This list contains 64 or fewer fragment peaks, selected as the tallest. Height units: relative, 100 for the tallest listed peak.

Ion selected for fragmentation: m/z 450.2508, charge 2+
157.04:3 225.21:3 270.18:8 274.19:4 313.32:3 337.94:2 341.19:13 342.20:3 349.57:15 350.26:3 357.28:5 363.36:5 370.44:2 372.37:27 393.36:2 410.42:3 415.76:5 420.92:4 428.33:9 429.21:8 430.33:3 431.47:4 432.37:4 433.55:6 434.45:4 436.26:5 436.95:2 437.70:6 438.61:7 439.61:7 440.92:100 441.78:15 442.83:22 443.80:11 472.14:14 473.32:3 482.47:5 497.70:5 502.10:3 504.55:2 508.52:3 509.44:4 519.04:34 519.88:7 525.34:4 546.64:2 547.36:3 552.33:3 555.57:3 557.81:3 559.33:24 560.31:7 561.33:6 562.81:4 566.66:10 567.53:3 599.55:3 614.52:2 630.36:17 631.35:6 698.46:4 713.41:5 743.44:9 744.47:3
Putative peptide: GVLASPAER - firm, 98%
PTMs: none
Formula: C38H66N12O13
Theoretical neutral mass: 898.4872 Da
Precursor error: -0.2 ppm
Intensity explained: 47%
Bonds covered: 5 of 8
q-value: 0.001
Observed mass: 898.487 Da
What each peak is: 270.18 is b3, 341.19 is b4, 372.37 is y7^2, 428.33 is b5, 440.92 is p-H2O^2, 472.14 is y4, 473.32 is y4 isotope, 525.34 is b6, 559.33 is y5, 560.31 is y5 isotope, 630.36 is y6, 631.35 is y6 isotope, 743.44 is y7, 744.47 is y7 isotope

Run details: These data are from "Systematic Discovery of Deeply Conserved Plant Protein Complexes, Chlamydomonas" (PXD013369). Sample: Chlamydomonas reinhardtii. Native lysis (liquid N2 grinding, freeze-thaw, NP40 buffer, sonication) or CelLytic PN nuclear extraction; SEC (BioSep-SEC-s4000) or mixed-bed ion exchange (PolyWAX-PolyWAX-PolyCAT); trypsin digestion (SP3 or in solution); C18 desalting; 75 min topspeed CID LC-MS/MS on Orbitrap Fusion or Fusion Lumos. Digested with trypsin. Fragment tolerance: 0.5 m/z.